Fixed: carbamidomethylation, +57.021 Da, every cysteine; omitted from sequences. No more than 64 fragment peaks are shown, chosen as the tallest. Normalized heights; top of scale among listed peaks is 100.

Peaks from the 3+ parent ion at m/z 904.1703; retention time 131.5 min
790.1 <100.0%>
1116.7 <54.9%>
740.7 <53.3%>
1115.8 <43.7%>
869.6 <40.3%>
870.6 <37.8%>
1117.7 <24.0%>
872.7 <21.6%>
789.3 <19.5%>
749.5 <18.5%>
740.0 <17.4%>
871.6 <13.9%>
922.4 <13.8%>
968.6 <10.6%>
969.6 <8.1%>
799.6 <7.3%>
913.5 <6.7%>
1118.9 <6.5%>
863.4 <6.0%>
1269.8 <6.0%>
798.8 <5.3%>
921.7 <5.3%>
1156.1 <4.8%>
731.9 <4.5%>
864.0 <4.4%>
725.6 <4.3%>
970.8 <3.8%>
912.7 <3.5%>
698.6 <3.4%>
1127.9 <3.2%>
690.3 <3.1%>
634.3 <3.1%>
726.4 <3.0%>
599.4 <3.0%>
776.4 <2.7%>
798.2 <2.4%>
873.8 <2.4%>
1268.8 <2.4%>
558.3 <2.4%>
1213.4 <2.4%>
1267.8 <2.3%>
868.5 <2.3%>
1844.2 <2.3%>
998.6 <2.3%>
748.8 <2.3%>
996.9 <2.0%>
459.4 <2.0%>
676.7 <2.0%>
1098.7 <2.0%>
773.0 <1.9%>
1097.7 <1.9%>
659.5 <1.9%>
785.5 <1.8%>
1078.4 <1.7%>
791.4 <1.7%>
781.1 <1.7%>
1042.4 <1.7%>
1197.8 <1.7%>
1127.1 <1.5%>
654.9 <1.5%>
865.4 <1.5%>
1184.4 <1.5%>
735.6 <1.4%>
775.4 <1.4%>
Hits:
1. DAPMLQVLEKAAQTVFVPLTVGGGIR	90%
Modifications: none
Elemental formula: C122H204N32O35S
Mass error: +0.1 ppm
Cleavages seen: 7 of 25
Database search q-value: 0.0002
Organism: Schizosaccharomyces pombe
Measured neutral mass: 2709.489 Da
Marked peaks: 869.6 is y(9), 968.6 is y(10), 1115.8 is y(11), 922.4 is y(18)++, 868.5 is b(8), 1267.8 is b(12), 634.3 is b(12)++, 698.6 is b(13)++, 798.8 is b(15)++, 921.7 is b(17)++, 1268.8 is b(25)++, 740.0 is b(14)-H2O++, 789.3 is b(15)-H2O++, 912.7 is b(17)-H2O++, 969.6 is y(10) iso1

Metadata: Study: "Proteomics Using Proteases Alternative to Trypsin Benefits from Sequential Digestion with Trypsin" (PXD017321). The sample was taken from Schizosaccharomyces pombe OY26. Sample details: strain: oy26; material: whole cell lysate; extract: in-gel digest with AspN. The peptides result from digestion with Asp-N. Note that the data were acquired on LTQ Orbitrap Elite with CID fragmentation. Low-resolution MS/MS; allow 0.5 m/z on fragment masses.